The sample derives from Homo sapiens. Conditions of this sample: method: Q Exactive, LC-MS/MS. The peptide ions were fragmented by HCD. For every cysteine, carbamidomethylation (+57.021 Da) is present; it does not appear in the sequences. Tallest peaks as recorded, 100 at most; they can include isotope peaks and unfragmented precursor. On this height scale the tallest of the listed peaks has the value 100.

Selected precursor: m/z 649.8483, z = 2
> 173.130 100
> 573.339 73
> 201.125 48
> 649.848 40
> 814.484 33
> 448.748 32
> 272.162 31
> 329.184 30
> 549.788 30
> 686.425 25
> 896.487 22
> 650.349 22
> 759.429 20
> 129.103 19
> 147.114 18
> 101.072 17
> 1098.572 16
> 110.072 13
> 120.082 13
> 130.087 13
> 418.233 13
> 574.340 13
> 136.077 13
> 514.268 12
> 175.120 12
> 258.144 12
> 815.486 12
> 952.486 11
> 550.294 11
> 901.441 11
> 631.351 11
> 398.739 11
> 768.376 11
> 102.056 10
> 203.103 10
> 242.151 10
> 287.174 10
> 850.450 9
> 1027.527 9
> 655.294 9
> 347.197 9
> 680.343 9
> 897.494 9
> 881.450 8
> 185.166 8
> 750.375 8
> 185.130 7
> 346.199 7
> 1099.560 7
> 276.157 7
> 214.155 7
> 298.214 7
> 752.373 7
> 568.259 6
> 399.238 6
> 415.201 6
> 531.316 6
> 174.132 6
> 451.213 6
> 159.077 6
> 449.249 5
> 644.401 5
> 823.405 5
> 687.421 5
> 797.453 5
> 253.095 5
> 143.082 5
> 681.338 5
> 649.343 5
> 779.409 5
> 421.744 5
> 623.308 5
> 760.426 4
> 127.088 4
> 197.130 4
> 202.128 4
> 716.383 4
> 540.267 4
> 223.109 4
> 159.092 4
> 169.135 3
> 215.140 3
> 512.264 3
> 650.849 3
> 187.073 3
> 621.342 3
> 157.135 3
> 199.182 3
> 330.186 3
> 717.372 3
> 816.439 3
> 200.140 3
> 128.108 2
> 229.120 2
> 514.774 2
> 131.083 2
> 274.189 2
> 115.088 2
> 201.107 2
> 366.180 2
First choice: SIAMHDIIAAEK - 0.99
Chemical formula: C56H95N15O18S | Theoretical neutral mass: 1297.6700 Da | Share of listed intensity explained: 58% | Backbone bonds with an ion: 10 of 11 | Protein: DNA-dependent protein kinase catalytic subunit (PRKDC, P78527) | Protein positions: 1300-1311
Peak labels:
imm. E: 102.056
imm. H: 110.072
int. AA-CO: 115.088
y1-H2O: 129.103
y1-NH3: 130.087
int. AA: 143.082
y1: 147.114
int. IA-CO: 157.135
a2: 173.130
a2 isotope: 174.132
int. IA: 185.130
b2: 201.125
b2 isotope: 202.128
int. DI: 229.120
int. HD: 253.095
y2-H2O: 258.144
b3: 272.162
y2: 276.157
int. IIA: 298.214
y3-H2O: 329.184
y3-H2O isotope: 330.186
y3: 347.197
int. HDI: 366.180
y4: 418.233
y8²⁺: 448.748
y8²⁺ isotope: 449.249
a5: 512.264
y9²⁺: 514.268
y9²⁺ isotope: 514.774
y5: 531.316
b5: 540.267
y10²⁺: 549.788
y10²⁺ isotope: 550.294
y6: 644.401
p²⁺: 649.848
p²⁺ isotope: 650.349
p²⁺ 2nd isotope: 650.849
b6: 655.294
y7: 759.429
y7 isotope: 760.426
b7: 768.376
b8: 881.450
y8: 896.487
y8 isotope: 897.494
y9: 1027.527
y10: 1098.572